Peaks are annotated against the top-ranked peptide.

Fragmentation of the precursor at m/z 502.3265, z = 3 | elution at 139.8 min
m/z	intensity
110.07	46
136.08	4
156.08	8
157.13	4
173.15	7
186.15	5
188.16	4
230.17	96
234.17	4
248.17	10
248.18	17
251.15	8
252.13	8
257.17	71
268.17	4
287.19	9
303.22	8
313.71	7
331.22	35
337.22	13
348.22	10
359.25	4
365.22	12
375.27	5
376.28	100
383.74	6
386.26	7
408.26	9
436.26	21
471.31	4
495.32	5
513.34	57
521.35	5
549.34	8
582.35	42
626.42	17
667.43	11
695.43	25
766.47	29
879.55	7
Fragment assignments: y1 +K(+229.16) (376.28), y2 +H (513.34), y2^2+ (257.17), y3 +L (626.42), y3^2+ (313.71), b1 +(+229.16)-T (331.22), b4 +PPG (582.35), b5 +L (695.43), b6 +A (766.47), b7 +L (879.55), y1-17 (359.25), y2-18 (495.32), a1 (303.22), a5 (667.43), internal-LH (251.15), internal-PPG (252.13), internal-PGL (268.17), internal-PPGL (365.22), internal-PPGLA (436.26), internal-PPGLAL (549.34), imm. H (110.07), cleaved tag (230.17)
Top candidate: (+229.16)-TPPGLALLHK(+229.16)
Confidence in the match: 99%
Chemical formula: C65[13C]8H123N15[15N]2O16
Monoisotopic mass: 1503.9543 Da
Precursor mass error: +2.3 ppm
Explained intensity: 83%
Protein's organism: Emiliania huxleyi
Observed mass: 1503.958 Da
Residues whose order the peaks leave open: P2-G4

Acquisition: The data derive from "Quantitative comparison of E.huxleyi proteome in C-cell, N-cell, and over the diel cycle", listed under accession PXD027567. Material from Emiliania huxleyi was analysed. Protein digestion was performed with trypsin. Mass spectrometer Q Exactive HF, fragmentation HCD.